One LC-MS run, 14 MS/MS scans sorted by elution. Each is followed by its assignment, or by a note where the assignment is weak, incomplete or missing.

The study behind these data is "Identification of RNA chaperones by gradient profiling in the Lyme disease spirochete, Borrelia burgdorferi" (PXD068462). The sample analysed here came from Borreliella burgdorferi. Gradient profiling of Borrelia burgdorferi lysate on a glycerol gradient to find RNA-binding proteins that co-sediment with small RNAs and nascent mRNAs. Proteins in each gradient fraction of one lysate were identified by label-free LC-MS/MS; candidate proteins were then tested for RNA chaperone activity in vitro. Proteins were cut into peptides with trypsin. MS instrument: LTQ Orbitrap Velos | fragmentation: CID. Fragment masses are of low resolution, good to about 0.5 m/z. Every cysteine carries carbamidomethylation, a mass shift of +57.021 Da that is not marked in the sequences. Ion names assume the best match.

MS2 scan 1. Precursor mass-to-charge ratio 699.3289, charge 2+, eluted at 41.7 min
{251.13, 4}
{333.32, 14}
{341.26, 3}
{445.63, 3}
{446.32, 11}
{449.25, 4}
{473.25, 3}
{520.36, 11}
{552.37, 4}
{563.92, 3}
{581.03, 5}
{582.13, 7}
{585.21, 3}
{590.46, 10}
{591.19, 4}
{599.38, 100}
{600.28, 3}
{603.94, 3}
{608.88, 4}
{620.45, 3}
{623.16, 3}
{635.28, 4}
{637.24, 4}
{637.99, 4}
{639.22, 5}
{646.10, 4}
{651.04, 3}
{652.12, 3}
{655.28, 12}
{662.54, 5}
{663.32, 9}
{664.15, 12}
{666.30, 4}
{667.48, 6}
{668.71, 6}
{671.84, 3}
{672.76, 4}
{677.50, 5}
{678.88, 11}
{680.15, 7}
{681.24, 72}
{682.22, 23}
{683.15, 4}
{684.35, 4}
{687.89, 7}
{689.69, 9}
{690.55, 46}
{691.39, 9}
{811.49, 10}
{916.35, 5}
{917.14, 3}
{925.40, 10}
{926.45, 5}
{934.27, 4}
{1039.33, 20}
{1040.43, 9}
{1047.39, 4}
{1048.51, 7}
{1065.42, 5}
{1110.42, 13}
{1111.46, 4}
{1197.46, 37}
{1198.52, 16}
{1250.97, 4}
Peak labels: y3 = 333.32, y4 = 446.32, y7 = 811.49, y8 = 925.40, y9 = 1039.33, y9++ = 520.36, y10 = 1110.42, y11 = 1197.46, y11++ = 599.38, b5 = 473.25, b10 = 1065.42, y5-H2O = 591.19, y11-H2O++ = 590.46, b4-H2O = 341.26, b7-H2O = 684.35, b9-H2O = 934.27, b10-H2O = 1047.39, b10-NH3 = 1048.51, p-H2O++ = 690.55, y8 isotope = 926.45, y9 isotope = 1040.43, y10 isotope = 1111.46, y11 isotope = 1198.52
Ranked matches: {"SISANNDSYIGEK": "99%"}
Monoisotopic mass: 1396.6470 Da
From protein: Chaperonin GroEL (groEL, P0C923)
Cleavage: one end was not made by the enzyme
Order not fixed by the main ion series: S1-I2, D7-Y9, G11-K13

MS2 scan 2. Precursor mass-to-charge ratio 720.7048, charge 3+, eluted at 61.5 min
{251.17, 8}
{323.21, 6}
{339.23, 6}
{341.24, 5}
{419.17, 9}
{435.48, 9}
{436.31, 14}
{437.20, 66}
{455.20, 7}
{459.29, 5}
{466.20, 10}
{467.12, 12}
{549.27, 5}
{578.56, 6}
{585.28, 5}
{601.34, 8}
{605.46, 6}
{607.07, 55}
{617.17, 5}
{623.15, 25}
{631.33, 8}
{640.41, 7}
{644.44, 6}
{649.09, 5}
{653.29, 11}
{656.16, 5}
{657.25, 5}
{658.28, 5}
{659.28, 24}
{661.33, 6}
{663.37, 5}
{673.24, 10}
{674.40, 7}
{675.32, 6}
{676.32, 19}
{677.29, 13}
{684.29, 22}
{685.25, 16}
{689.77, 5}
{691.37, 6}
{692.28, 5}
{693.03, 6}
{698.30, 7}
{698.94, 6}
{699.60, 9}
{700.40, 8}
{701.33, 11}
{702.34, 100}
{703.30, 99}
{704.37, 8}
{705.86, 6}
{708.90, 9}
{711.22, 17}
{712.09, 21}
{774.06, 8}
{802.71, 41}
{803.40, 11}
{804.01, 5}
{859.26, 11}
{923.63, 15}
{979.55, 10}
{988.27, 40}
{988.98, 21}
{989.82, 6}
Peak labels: y5 = 631.33, y13++ = 802.71, y14++ = 859.26, y16++ = 988.27, b12++ = 701.33, y16-H2O++ = 979.55
Ranked matches: {"AIEELGYYHPVEKQN(deam)QIK": "30%", "AIEELGYYHPVEKQ(deam)NQIK": "30%", "AIEELGYYHPVEKQNQ(deam)IK": "20%", "AIEELGYYHPVEKQNQIK selected as M+1": "10%"}
From protein: Small ribosomal subunit protein bS16 (rpsP, O51638)

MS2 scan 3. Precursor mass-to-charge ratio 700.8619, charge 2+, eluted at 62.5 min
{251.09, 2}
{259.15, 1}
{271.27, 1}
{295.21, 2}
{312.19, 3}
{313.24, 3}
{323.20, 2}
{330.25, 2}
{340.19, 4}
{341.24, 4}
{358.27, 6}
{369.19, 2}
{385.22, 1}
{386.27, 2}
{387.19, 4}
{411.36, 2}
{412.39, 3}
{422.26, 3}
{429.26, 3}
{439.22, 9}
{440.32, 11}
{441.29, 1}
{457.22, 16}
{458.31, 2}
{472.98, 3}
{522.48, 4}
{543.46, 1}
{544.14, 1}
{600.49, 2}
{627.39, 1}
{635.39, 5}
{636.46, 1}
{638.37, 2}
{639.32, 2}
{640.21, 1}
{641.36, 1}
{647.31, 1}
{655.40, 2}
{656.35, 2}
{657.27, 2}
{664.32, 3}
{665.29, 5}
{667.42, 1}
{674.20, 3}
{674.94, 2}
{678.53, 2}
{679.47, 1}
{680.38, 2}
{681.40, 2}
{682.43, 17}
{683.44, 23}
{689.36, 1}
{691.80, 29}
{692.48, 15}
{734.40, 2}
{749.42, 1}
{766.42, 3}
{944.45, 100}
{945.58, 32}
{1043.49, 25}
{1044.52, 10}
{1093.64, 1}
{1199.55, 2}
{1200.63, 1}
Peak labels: y5 = 635.39, y6 = 734.40, y8 = 944.45, y9 = 1043.49, y9++ = 522.48, y11 = 1199.55, y12++ = 657.27, b4 = 358.27, b5 = 457.22, b8 = 766.42, b4-H2O = 340.19, b5-H2O = 439.22, b5-NH3 = 440.32, a5 = 429.26, a7 = 639.32, p-H2O++ = 691.80, b5-NH3 isotope = 441.29, b5 isotope = 458.31, y5 isotope = 636.46, y8 isotope = 945.58, y9 isotope = 1044.52, y11 isotope = 1200.63
Ranked matches: {"SNGVVPLVN(deam)NVCK": "90%", "SNGVVPLVNN(deam)VCK": "10%"}
Monoisotopic mass: 1399.7130 Da
From protein: C4-type zinc ribbon domain-containing protein (BB_0713, O51655)
Order not fixed by the main ion series: G3-V4, P6-L7, N9-K13

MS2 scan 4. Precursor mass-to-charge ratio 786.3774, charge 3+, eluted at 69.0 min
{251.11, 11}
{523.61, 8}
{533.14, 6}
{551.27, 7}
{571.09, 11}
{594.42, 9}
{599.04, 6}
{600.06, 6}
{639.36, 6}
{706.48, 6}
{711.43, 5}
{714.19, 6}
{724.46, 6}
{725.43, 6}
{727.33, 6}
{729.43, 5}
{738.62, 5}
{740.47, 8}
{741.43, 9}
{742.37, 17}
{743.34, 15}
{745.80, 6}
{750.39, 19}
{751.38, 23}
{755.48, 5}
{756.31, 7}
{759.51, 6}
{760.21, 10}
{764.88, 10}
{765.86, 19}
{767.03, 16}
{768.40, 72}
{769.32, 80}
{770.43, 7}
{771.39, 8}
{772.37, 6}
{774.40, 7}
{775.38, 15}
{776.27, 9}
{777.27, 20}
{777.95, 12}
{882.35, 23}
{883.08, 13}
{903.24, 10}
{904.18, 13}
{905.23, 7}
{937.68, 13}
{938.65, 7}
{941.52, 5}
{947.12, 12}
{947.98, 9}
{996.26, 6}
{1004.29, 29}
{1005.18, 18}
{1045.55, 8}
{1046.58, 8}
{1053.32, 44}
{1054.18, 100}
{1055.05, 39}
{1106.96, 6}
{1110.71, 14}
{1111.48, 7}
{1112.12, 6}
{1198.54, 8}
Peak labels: y4 = 551.27, y7 = 941.52, y9 = 1198.54, y9++ = 600.06, y14++ = 882.35, y15++ = 947.12, y16++ = 1004.29, y17++ = 1054.18, y18++ = 1110.71, b2 = 251.11, b5 = 594.42, b9 = 1046.58, b15++ = 904.18
Ranked matches: {"HLVDEPQNLIKQ(deam)N(deam)CDQFEK": "35%", "HLVDEPQNLIKQ(deam)NCDQ(deam)FEK": "35%", "HLVDEPQNLIKQ(deam)NCDQFEK selected as M+1": "15%", "HLVDEPQNLIKQN(deam)CDQ(deam)FEK": "10%"}
From protein: Albumin (ALB, P02769)

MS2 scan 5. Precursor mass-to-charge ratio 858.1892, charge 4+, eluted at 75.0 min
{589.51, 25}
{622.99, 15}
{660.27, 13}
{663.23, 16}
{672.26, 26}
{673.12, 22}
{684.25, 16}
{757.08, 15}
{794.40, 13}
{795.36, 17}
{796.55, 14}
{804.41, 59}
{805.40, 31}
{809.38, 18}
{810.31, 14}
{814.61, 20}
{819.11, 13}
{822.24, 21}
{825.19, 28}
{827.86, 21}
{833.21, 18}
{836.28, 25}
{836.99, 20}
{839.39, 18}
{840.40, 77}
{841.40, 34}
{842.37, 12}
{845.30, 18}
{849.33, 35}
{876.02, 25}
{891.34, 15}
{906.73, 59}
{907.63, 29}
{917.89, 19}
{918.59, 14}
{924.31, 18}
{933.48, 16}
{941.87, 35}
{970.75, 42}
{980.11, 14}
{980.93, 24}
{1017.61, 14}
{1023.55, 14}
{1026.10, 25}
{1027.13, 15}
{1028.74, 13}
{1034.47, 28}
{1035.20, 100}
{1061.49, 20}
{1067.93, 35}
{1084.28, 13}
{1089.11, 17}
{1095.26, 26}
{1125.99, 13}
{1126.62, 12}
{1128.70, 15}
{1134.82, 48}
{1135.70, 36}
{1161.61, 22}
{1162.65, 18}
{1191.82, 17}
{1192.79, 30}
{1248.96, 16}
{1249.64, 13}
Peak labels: y5 = 589.51, y6 = 660.27, y8 = 804.41, y9 = 933.48, y16++ = 825.19, y17++ = 906.73, y18++ = 970.75, y19++ = 1034.47, y20++ = 1084.28, y21++ = 1134.82, y29+++ = 1067.93, b10 = 1161.61, b14++ = 809.38, b22++ = 1248.96, y8 isotope = 805.40, b10 isotope = 1162.65
Ranked matches: {"DLVFTKENTITVQQYDSNGTKLEGSAVEITK selected as M+1": "50%", "DLVFTKENTITVQQYDSN(deam)GTKLEGSAVEITK": "30%", "none of these": "20%"}

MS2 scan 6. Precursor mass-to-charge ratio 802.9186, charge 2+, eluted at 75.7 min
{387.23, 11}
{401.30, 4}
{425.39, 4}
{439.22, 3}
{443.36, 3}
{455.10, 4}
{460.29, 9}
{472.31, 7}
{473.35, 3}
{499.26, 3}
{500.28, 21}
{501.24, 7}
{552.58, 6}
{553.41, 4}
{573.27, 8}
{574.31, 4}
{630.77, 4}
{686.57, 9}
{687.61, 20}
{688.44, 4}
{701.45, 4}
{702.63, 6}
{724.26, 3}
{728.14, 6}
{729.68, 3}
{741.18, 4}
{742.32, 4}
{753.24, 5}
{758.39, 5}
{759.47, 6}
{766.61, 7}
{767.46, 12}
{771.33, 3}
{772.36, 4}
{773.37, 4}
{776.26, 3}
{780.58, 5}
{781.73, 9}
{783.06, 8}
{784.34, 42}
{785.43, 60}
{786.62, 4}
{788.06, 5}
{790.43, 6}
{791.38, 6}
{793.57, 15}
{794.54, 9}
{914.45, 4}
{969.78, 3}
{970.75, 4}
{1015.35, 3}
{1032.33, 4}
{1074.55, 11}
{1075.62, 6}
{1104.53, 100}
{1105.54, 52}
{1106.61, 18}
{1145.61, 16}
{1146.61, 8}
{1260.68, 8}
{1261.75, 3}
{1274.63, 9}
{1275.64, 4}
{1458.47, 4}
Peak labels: -
Ranked matches: unassigned

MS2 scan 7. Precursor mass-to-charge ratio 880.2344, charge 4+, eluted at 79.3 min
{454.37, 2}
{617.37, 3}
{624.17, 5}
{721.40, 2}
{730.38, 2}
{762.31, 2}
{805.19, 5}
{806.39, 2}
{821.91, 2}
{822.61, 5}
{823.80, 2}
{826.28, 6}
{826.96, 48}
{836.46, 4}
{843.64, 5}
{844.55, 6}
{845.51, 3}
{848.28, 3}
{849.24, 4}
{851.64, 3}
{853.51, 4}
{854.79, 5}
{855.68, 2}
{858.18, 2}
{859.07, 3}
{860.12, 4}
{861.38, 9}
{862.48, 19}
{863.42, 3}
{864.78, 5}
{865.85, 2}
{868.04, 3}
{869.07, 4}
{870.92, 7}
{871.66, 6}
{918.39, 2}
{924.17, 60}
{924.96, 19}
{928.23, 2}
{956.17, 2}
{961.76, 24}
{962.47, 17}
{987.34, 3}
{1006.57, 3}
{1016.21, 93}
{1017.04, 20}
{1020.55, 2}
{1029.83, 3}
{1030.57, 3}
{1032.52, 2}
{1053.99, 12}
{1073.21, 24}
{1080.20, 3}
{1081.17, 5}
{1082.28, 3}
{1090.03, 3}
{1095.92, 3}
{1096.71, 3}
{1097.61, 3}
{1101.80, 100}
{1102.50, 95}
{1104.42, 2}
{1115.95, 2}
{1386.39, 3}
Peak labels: -
Ranked matches: none found

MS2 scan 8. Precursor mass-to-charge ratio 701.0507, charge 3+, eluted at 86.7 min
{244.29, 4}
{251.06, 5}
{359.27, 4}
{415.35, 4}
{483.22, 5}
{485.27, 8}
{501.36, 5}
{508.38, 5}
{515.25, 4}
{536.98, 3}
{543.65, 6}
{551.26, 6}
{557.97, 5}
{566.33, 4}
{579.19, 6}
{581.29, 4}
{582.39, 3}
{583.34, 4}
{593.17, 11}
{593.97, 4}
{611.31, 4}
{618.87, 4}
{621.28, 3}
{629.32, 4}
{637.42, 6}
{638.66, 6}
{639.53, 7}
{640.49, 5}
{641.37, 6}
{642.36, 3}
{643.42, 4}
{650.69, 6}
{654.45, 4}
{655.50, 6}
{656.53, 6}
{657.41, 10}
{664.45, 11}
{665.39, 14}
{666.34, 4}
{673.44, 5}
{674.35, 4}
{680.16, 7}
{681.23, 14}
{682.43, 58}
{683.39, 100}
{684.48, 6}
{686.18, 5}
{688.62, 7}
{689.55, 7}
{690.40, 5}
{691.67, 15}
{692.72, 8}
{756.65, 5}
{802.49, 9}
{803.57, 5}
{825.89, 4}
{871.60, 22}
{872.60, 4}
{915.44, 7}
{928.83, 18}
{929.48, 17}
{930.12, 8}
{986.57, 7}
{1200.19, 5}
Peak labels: y2 = 244.29, y3 = 359.27, y7 = 802.49, y8 = 915.44, y9 = 986.57, b9++ = 508.38, b10++ = 557.97, b11++ = 593.17, b16++ = 871.60, b17++ = 928.83, y12++ or b6-NH3 = 657.41, y7 isotope = 803.57
Ranked matches: {"IAFERGIDIVAINDLTDPK selected as M+1": "99%"}
Monoisotopic mass: 2099.1263 Da
From protein: Glyceraldehyde-3-phosphate dehydrogenase (gap, P46795)
Order not fixed by the main ion series: I1-I9, N13-T16, P18-K19

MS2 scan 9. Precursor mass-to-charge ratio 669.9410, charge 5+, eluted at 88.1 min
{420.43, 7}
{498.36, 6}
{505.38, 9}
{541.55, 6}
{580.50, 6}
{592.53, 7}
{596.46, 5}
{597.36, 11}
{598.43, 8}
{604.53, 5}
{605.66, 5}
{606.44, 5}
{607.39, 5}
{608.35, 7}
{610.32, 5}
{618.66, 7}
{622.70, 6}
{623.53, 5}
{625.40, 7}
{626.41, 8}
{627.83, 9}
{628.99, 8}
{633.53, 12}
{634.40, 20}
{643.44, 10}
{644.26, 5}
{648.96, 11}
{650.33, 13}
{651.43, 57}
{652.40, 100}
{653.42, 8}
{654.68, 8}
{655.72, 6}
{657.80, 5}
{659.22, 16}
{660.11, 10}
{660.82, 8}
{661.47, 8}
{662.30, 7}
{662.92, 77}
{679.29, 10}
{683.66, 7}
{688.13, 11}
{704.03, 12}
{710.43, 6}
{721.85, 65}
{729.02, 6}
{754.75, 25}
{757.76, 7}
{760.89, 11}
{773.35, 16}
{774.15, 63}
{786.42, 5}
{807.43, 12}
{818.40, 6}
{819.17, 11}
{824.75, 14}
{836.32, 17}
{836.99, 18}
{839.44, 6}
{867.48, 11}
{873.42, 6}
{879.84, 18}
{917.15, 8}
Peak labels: y25+++ = 836.32, b5 = 498.36, b7 = 710.43, b8 = 839.44, y7-NH3 = 679.29, y6 or b6 = 597.36, y27+++ or b27+++ = 917.15
Ranked matches: {"LGIDVVIESTGVFSSATSDKGGYLDHVNHAGAK selected as M+1": "40%", "none of these": "60%"}

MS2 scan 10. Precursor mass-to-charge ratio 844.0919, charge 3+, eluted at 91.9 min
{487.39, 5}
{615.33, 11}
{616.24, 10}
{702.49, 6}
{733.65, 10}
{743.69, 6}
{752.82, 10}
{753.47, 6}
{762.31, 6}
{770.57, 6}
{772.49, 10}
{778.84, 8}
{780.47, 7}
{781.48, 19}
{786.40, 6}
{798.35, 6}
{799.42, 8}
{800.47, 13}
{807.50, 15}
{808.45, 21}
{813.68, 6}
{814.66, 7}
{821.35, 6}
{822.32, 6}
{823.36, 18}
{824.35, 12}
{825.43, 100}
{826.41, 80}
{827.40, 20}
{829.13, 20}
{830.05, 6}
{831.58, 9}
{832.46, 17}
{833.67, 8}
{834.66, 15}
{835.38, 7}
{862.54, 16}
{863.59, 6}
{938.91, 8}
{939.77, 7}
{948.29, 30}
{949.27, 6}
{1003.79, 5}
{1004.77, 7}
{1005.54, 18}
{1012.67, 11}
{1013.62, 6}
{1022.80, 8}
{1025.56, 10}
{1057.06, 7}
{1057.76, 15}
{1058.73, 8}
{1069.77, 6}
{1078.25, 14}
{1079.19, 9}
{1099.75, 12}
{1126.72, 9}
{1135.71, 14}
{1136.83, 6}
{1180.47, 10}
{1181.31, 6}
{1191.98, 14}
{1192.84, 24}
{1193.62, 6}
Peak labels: y4 = 487.39, y6 = 733.65, y7 = 862.54, y8 = 1025.56, y16++ = 948.29, y17++ = 1012.67, y18++ = 1078.25, y20++ = 1180.47, b13++ = 702.49, b14++ = 752.82, b20++ = 1135.71, b21++ = 1191.98, b15-H2O++ = 825.43, y9 or b20-H2O++ = 1126.72, y7 isotope = 863.59
Ranked matches: {"VAGFMEPLDKEGETYEFVNLIK selected as M+1": "99%"}
Monoisotopic mass: 2528.2509 Da
From protein: Elongation factor G 1 (fusA, O30913)
Order not fixed by the main ion series: V1-A2, G3-F4, P7-E13, F17-V18, N19-L20

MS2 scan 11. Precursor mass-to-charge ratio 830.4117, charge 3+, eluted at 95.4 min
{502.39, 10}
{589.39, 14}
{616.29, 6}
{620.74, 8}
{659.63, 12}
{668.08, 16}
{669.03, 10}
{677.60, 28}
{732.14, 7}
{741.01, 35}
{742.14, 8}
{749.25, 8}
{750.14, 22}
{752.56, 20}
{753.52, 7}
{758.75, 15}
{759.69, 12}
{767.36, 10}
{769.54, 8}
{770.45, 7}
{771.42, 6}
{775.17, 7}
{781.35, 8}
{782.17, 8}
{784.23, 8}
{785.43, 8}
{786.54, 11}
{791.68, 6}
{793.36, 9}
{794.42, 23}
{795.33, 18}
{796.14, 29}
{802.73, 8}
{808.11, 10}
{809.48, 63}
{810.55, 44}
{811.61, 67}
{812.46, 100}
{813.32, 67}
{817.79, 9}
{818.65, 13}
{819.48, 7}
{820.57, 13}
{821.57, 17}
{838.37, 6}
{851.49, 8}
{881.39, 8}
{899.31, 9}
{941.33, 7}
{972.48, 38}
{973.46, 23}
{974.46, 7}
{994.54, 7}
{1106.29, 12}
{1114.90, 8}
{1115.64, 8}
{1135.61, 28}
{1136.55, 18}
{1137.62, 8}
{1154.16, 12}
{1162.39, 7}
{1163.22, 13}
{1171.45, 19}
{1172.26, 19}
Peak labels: y4 = 502.39, y5 = 589.39, y6 = 752.56, y7 = 809.48, y8 = 972.48, y9 = 1135.61, b11++ = 620.74, b12++ = 677.60, y6 isotope = 753.52, y8 isotope = 973.46, y9 isotope = 1136.55
Ranked matches: {"ALHELFSTPEDIYYGYSELLK selected as M+1": "99%"}
Monoisotopic mass: 2487.2210 Da
From protein: Fructose-bisphosphate aldolase (fba, O51401)
Order not fixed by the main ion series: A1-D11, E18-K21

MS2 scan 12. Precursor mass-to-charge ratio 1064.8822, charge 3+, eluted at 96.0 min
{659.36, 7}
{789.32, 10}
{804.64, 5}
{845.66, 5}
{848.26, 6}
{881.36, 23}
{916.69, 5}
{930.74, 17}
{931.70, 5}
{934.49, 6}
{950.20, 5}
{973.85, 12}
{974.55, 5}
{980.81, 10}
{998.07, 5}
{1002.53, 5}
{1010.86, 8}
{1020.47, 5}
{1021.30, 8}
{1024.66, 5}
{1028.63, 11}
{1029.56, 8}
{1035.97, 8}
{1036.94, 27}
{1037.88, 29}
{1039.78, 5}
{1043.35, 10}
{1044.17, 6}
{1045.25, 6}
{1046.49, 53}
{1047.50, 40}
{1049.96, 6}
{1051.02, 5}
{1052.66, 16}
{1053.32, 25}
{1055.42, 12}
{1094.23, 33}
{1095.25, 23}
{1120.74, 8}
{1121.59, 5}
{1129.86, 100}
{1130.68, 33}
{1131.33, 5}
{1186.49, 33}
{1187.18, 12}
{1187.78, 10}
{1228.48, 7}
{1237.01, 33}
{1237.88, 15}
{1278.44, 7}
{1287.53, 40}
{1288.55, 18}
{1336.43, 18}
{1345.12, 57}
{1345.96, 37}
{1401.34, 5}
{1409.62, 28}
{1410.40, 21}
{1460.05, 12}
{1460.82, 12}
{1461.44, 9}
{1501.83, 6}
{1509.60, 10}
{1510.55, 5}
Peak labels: y10 = 1120.74, y15++ = 789.32, y17++ = 881.36, y22++ = 1129.86, y23++ = 1186.49, y24++ = 1237.01, y25++ = 1287.53, y26++ = 1345.12, y27++ = 1409.62, y28+++ = 973.85, b9 = 934.49, b30++ = 1509.60, y9-H2O = 974.55, y26-H2O++ = 1336.43, y19++ or b20++ = 980.81, b21++ or y20++ = 1036.94, y10 isotope = 1121.59
Ranked matches: {"SGETEDTTIADLVVALGTGQ(deam)IKTGSLSRTDR": "65%", "SGETEDTTIADLVVALGTGQIKTGSLSRTDR selected as M+1": "10%", "none of these": "25%"}

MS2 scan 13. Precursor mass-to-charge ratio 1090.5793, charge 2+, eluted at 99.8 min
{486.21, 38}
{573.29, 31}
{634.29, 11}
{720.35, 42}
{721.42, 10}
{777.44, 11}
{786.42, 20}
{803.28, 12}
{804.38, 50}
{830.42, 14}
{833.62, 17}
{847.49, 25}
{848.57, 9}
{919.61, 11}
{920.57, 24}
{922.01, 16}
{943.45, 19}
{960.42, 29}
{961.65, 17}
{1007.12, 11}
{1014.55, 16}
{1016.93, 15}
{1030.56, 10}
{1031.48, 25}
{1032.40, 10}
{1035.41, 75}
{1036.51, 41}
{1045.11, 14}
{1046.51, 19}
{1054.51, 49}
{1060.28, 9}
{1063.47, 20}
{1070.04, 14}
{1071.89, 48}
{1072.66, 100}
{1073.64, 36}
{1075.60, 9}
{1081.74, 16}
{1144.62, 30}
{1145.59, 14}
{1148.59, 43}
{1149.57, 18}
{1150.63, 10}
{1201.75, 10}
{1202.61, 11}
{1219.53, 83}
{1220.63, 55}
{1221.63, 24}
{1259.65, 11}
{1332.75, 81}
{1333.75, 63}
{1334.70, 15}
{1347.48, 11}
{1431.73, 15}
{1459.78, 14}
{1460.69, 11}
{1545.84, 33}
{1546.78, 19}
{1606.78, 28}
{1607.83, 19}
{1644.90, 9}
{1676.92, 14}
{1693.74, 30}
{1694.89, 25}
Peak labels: y4 = 486.21, y5 = 573.29, y6 = 720.35, y8 = 920.57, y9 = 1035.41, y10 = 1148.59, y11 = 1219.53, y12 = 1332.75, y13 = 1431.73, y14 = 1545.84, y15 = 1644.90, b5 = 634.29, b7 = 847.49, b8 = 960.42, b9 = 1031.48, b10 = 1144.62, b11 = 1259.65, b13 = 1459.78, b14 = 1606.78, b15 = 1693.74, y11-NH3 = 1202.61, b7-NH3 = 830.42, b8-NH3 = 943.45, b9-NH3 = 1014.55, y6 isotope = 721.42, b7 isotope = 848.57, b9 isotope = 1032.40, y9 isotope = 1036.51, b10 isotope = 1145.59, y10 isotope = 1149.57, y11 isotope = 1220.63, y12 isotope = 1333.75, b13 isotope = 1460.69, y14 isotope = 1546.78, b14 isotope = 1607.83, b15 isotope = 1694.89
Ranked matches: {"YLEEVNVIALDSIFSPIEK selected as M+1": "99%"}
Monoisotopic mass: 2178.1460 Da
From protein: DNA-directed RNA polymerase subunit alpha (rpoA, O51455)
Order not fixed by the main ion series: Y1-E4, S12-I13, P16-K19

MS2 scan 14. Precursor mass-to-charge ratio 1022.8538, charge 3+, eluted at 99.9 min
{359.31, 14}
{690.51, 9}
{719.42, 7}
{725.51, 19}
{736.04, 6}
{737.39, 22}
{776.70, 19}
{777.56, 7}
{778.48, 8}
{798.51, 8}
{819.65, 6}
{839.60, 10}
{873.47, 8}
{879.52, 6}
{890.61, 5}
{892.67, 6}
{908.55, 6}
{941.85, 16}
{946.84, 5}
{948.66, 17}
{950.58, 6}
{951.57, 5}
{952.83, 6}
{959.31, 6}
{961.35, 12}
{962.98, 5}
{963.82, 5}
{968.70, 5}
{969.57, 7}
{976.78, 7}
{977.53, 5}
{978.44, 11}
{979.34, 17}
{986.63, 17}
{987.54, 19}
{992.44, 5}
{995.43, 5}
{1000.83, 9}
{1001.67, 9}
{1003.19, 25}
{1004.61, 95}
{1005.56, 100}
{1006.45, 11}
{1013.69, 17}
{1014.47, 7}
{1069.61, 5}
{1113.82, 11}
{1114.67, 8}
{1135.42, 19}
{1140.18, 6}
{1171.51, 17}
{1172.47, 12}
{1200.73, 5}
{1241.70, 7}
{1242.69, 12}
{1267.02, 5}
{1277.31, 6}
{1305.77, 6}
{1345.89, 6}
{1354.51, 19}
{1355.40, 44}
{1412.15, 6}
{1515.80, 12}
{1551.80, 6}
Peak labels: y3 = 359.31, y7 = 725.51, y14 = 1551.80, y14++ = 776.70, y18++ = 948.66, y19++ = 1004.61, y21++ = 1135.42, y22++ = 1200.73, b7 = 798.51, b11 = 1242.69, b14 = 1515.80, b18-H2O++ = 968.70, b25-H2O++ = 1345.89, y10 or b20++ = 1113.82, b21++ or b10 = 1171.51
Ranked matches: {"ILPVEDMPYLADGTPLDICLN(deam)PLGVPSR": "60%", "none of these": "40%"}